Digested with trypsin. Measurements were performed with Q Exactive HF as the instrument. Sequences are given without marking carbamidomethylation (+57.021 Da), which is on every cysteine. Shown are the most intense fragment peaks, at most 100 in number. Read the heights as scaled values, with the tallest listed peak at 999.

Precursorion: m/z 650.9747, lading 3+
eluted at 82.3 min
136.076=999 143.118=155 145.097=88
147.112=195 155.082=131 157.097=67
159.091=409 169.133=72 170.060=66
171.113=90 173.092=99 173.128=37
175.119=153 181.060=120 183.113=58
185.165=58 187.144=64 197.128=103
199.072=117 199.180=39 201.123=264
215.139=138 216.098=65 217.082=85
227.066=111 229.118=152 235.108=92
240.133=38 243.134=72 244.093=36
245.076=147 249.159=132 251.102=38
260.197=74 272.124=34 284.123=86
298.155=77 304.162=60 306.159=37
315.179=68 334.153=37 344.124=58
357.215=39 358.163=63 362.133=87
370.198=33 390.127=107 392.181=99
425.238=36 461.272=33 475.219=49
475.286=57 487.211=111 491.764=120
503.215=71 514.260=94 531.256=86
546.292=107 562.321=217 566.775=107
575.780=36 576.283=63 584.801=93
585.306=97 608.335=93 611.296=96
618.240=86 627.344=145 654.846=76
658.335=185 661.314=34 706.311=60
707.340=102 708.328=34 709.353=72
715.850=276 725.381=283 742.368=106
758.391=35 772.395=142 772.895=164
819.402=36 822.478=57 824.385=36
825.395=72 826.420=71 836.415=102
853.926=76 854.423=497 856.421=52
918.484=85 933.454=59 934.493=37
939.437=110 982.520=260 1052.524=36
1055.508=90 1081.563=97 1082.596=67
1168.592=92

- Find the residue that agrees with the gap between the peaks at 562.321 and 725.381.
  The gap amounts to 163.060; the matching residue is tyrosine (Y) at residue mass 163.063.

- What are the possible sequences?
  EDYLDFWKEYSTNIK
Est. probability: 99%

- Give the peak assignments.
  147.112 → y1
260.197 → y2
475.286 → y4
562.321 → y5
725.381 → y6
854.423 → y7
982.520 → y8
491.764 → y8^2+
1168.592 → y9
584.801 → y9^2+
658.335 → y10^2+
715.850 → y11^2+
772.395 → y12^2+
853.926 → y13^2+
245.076 → b2
357.215 → y3-17
836.415 → y7-18
576.283 → y9-17^2+
707.340 → y11-17^2+
227.066 → b2-18
390.127 → b3-18
503.215 → b4-18
618.240 → b5-18
217.082 → a2
201.123 → int. LD-28
216.098 → int. TN
229.118 → int. LD
251.102 → int. YS
306.159 → int. FW-28
315.179 → int. WK
334.153 → int. FW
392.181 → int. DYL
136.076 → immonium Y
159.091 → immonium W
585.306 → y9^2+ 13C
772.895 → y12^2+ 13C

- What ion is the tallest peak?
  The identity of the m/z 136.076 peak is immonium Y: the immonium ion of tyrosine.

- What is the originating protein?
  Heat shock protein 83 (100114164, A0A7M7G1R4), residues 482 to 496.

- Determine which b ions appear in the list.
  b2.

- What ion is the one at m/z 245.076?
  mz=245.076; ion=b2; description=the first 2 residues (ED), charge 1+